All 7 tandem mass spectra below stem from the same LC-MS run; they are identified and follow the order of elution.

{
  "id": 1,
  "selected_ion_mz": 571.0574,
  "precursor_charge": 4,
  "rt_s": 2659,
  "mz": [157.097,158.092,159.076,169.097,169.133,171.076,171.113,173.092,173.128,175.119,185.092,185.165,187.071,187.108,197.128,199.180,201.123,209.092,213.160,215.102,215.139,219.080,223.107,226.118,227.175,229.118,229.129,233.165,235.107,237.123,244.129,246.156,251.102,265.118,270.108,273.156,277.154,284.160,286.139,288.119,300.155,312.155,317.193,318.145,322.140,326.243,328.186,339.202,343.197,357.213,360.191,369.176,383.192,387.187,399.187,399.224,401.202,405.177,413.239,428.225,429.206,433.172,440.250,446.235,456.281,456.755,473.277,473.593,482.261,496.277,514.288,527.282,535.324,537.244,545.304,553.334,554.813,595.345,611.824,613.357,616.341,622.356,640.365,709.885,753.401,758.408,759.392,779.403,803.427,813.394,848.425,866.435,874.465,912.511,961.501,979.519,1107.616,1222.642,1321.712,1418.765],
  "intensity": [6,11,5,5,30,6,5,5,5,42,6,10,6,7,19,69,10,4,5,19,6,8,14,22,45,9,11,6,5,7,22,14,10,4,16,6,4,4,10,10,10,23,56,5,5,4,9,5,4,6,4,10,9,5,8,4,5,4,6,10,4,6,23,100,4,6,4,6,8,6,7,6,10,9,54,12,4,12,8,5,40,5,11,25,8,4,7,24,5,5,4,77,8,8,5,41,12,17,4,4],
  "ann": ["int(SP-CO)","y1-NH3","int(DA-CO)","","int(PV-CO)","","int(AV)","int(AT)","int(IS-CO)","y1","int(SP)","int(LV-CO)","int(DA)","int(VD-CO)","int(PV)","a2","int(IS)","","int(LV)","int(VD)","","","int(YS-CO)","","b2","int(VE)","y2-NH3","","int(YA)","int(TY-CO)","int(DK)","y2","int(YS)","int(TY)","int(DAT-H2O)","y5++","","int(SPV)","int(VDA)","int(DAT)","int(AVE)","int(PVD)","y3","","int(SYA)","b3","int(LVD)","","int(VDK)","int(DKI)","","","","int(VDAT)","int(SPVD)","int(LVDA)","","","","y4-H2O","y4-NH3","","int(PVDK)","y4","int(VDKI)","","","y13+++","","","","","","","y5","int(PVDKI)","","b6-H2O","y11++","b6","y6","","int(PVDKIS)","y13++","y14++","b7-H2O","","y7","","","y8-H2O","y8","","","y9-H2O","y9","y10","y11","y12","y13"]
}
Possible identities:
#1 LLVDATYSPVDKISYAVEAAR - 0.99
Formula: C103H165N25O33
Precursor mass error: +0.1 ppm
Species: Aliivibrio salmonicida
Measured neutral mass: 2280.200 Da

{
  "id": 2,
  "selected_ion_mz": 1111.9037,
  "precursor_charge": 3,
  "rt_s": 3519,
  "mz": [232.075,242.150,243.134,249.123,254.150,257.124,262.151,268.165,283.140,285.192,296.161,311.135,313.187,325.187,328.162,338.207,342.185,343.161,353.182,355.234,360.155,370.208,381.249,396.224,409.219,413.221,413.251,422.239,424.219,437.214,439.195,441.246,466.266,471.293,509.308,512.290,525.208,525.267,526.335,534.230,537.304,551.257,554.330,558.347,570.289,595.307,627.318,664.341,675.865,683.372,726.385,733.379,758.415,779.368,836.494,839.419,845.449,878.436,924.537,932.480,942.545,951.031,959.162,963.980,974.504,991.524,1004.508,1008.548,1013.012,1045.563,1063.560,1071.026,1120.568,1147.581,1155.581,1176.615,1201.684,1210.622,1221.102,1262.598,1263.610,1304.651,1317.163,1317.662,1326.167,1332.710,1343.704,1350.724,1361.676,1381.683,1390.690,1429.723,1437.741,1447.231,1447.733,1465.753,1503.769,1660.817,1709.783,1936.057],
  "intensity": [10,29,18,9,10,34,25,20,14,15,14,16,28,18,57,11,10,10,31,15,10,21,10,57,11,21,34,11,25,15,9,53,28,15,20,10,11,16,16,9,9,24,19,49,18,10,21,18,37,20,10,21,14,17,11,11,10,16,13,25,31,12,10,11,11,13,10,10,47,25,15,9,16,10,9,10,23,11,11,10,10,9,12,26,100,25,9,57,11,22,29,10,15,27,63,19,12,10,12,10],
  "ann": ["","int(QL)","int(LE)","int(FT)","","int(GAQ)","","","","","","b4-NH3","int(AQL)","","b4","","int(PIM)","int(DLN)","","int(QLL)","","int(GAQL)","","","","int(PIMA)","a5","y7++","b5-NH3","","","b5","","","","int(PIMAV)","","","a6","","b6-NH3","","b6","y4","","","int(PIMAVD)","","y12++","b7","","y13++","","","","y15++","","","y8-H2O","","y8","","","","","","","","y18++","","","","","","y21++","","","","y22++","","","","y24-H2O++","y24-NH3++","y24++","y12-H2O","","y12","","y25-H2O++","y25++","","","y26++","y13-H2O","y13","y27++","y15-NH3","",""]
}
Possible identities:
#1 AGAQLLEPIMAVDVFTPDDHVGDVIGDLNRR - 0.90
Formula: C145H233N41O47S
Precursor mass error: +2.1 ppm
Species: Aliivibrio salmonicida
Measured neutral mass: 3332.689 Da

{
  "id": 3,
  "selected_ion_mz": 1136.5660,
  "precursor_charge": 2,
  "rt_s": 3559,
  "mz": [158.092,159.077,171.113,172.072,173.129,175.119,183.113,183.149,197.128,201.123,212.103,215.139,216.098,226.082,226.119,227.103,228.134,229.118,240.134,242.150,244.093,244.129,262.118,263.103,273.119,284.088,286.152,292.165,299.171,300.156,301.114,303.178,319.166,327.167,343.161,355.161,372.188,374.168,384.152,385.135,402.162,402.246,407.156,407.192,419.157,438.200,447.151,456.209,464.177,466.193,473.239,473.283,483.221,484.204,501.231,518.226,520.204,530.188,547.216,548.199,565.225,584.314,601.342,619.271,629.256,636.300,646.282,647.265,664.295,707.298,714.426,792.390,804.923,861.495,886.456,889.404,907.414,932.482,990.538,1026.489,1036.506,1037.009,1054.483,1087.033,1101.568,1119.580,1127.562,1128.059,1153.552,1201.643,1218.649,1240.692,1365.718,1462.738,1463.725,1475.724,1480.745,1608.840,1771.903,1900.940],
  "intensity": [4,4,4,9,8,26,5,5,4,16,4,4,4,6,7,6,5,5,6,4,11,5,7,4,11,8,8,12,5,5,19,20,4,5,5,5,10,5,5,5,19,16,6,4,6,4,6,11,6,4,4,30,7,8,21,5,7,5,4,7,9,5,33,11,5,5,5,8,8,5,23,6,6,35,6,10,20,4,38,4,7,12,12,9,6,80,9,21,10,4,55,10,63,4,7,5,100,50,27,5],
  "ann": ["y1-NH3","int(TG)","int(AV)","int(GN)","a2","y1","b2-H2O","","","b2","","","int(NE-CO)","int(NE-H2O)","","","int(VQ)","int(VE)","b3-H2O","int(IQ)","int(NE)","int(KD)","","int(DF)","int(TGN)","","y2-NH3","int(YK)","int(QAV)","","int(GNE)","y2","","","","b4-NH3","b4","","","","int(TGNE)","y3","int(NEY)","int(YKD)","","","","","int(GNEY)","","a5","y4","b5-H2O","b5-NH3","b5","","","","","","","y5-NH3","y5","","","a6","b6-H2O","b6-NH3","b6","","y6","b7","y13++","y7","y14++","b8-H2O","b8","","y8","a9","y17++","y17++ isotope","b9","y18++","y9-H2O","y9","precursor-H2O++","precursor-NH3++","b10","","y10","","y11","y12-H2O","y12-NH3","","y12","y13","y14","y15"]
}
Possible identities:
#1 VTGNEYKDFVEEFIQAVQR - 0.99
Formula: C102H154N26O33
Precursor mass error: +0.1 ppm
Species: Aliivibrio salmonicida
Measured neutral mass: 2271.117 Da

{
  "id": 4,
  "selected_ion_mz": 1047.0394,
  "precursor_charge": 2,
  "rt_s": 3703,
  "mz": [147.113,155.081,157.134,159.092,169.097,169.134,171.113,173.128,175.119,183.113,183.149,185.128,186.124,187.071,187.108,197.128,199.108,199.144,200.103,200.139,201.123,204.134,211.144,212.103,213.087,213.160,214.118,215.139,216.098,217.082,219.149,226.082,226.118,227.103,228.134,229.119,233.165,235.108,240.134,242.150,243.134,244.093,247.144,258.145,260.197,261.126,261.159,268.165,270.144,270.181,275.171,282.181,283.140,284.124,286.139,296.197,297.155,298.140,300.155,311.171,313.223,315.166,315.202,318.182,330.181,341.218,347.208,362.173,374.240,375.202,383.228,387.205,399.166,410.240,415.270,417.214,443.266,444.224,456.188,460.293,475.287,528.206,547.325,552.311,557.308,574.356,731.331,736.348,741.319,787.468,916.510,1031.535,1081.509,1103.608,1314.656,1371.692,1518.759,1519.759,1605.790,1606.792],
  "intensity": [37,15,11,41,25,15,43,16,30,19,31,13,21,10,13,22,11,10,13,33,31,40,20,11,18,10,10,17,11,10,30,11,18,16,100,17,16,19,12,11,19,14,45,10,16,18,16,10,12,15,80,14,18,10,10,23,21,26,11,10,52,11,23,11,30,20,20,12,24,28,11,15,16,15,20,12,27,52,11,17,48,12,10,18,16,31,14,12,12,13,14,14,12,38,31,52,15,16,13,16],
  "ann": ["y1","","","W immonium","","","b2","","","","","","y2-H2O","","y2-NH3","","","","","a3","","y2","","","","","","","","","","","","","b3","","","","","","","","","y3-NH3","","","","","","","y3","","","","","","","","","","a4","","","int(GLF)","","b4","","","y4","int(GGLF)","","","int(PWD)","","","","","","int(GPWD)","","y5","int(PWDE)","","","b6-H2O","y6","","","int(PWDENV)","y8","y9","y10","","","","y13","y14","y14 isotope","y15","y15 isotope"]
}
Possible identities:
#1 LGGLFSFGPWDENVVTVAGK - 0.99
Formula: C98H145N23O28
Precursor mass error: +0.6 ppm
Species: Aliivibrio salmonicida
Measured neutral mass: 2092.064 Da

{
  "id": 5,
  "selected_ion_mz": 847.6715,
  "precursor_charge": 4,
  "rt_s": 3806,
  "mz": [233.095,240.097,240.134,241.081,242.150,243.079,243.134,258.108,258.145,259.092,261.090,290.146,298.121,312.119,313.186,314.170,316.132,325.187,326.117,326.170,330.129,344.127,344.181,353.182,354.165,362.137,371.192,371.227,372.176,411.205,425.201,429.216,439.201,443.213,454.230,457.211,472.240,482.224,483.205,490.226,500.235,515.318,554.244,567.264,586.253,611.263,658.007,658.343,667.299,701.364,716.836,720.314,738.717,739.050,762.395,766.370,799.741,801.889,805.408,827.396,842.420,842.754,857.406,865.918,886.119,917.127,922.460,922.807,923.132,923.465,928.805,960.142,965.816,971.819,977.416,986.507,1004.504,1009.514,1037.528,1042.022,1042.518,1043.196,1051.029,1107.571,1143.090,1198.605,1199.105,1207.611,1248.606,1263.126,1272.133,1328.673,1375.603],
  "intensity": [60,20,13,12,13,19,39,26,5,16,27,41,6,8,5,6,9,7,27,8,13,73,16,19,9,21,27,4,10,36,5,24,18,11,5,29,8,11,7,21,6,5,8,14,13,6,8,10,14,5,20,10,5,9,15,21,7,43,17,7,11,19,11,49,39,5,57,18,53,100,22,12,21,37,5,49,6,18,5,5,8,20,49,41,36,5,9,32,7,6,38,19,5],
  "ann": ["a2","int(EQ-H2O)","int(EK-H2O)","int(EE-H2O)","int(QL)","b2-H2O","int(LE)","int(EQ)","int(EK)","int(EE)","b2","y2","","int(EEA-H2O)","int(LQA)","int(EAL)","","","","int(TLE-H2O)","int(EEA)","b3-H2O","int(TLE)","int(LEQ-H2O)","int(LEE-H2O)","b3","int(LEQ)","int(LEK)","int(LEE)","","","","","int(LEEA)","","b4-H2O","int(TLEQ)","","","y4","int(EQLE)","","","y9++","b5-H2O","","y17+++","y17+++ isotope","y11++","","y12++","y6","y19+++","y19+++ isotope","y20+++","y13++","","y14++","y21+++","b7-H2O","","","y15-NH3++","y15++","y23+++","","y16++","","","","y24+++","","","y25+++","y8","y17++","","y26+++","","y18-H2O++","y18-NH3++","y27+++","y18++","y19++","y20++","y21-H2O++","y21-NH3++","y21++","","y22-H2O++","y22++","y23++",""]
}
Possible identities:
#1 EMTLEQLEEALEKLQAVVAERQETEAEDR - 0.99
Formula: C141H235N39O55S
Precursor mass error: +1.7 ppm
Species: Aliivibrio salmonicida
Measured neutral mass: 3386.657 Da

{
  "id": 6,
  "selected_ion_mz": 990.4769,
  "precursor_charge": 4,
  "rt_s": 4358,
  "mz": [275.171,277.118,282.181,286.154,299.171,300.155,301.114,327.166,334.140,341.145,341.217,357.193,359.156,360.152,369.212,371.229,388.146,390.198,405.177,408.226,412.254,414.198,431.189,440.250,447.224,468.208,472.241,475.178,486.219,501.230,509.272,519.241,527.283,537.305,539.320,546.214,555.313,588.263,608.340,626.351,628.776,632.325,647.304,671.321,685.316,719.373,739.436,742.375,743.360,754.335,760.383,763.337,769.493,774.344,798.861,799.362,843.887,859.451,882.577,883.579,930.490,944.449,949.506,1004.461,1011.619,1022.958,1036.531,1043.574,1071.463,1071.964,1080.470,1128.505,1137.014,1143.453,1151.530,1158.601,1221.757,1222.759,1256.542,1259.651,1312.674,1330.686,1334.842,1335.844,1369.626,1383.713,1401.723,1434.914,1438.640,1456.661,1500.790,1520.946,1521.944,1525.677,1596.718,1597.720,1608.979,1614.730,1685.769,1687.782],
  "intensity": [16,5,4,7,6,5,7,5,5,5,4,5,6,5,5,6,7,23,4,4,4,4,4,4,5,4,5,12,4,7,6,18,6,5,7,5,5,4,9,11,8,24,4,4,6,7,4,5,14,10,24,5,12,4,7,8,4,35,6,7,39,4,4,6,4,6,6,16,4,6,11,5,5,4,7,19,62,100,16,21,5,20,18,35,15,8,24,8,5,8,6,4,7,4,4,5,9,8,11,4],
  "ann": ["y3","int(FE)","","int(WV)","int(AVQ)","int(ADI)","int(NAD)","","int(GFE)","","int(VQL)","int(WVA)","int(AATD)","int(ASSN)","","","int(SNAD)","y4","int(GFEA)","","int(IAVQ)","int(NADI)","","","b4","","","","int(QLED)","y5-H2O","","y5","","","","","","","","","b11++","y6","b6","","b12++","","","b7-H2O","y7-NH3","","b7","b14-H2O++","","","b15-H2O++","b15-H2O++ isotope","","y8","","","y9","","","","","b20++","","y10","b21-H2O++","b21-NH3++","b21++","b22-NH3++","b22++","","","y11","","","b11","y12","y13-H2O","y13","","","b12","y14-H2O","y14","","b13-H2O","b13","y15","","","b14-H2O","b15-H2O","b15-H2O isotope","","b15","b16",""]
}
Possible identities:
#1 IGFEAEIDHEDLSSAASSNADIWVAATDIAVQLEDAGK - 0.99
Formula: C171H264N44O64
Precursor mass error: +0.7 ppm
Species: Aliivibrio salmonicida
Measured neutral mass: 3957.878 Da
Probably mixed in: ASVLSSVLPLEIGPLTLLR, 2+, precursor 989.60. Ions: b4 371.229, y7 769.493, y8 882.577, y9 1011.619, y11 1221.757, y12 1334.842, y14 1520.946

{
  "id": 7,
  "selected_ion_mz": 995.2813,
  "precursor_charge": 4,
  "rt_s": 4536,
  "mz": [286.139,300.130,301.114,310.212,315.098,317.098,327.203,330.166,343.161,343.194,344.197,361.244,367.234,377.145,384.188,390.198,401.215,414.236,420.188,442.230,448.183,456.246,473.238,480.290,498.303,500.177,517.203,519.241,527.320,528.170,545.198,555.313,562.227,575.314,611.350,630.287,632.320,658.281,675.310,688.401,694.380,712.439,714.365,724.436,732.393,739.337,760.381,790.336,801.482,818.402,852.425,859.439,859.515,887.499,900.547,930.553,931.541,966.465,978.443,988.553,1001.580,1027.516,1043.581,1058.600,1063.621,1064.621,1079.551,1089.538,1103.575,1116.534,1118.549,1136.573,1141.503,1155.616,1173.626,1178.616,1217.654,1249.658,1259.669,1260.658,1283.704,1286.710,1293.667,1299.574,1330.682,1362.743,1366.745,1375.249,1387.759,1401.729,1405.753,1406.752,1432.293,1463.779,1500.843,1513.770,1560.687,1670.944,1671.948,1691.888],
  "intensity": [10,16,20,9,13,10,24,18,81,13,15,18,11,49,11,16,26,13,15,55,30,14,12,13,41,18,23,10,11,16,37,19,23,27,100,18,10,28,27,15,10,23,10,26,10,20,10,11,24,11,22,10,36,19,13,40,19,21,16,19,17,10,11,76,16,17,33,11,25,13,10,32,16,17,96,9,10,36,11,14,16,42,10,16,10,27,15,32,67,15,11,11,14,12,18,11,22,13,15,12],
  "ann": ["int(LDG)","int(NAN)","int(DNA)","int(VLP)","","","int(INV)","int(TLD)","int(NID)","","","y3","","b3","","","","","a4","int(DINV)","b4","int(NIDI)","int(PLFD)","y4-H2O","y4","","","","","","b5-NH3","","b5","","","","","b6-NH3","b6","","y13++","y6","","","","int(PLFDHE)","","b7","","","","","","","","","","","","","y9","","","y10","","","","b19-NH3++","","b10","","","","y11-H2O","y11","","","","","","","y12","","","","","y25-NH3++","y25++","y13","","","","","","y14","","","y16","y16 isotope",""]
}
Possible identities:
#1 FDNANIDINVLPLFDHEINIGLITLDGAAFTLHTLK - 0.99
Formula: C183H285N45O54
Precursor mass error: +0.6 ppm
Species: Aliivibrio salmonicida
Measured neutral mass: 3977.096 Da

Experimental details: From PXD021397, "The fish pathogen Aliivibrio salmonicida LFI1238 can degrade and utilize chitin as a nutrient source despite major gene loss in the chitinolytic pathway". Origin (species): Aliivibrio salmonicida LFI1238. The sample: strain: LFI1238; medium: minimal medium with 1% beta-chitin as sole carbon source; time: mid-exponential phase. Proteins were subjected to digestion with trypsin. Tandem mass spectra were obtained on Q Exactive by means of HCD fragmentation.